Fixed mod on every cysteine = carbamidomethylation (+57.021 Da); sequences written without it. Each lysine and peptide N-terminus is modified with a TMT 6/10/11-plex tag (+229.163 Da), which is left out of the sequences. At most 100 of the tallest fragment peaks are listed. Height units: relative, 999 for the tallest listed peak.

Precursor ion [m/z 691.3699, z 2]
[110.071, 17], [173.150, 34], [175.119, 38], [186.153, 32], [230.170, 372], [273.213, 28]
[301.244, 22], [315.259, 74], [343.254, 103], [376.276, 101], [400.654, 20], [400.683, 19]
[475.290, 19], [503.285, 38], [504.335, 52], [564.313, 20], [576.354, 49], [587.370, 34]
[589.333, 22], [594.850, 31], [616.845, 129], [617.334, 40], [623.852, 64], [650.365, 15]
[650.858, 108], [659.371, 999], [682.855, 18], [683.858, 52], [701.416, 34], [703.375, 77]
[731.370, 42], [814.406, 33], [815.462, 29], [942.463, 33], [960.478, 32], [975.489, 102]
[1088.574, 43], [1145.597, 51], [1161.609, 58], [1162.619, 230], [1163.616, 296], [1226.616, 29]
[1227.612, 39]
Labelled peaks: 230.170 tag ion | 315.259 a1 | 343.254 b1 | 376.276 y1 | 475.290 a2 | 503.285 b2 | 504.335 y2 | 587.370 y3-CH4SO | 589.333 a3 | 617.334 b3 | 659.371 precursor-CH4SO(2+) | 682.855 precursor-NH3(2+) | 701.416 y4-CH4SO | 703.375 a4 | 731.370 b4 | 814.406 b5-CH4SO | 815.462 y5-CH4SO | 942.463 b6-CH4SO | 975.489 y6-CH4SO
Top hit: LCNNM[Oxidation]QK
Match confidence: 0.90
Elemental formula: C51[13C]8H102N14[15N]2O17S2 | Calculated mass: 1380.7259 Da | Mass error: -0.5 ppm | Intensity explained: 60% | Backbone bonds with an ion: 6 of 6 | Precursor neutral mass: 1380.725 Da

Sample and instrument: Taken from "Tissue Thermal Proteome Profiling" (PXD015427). The sample was obtained from Rattus norvegicus. For digestion, trypsin was used. Fragmentation: HCD; instrument: Q Exactive.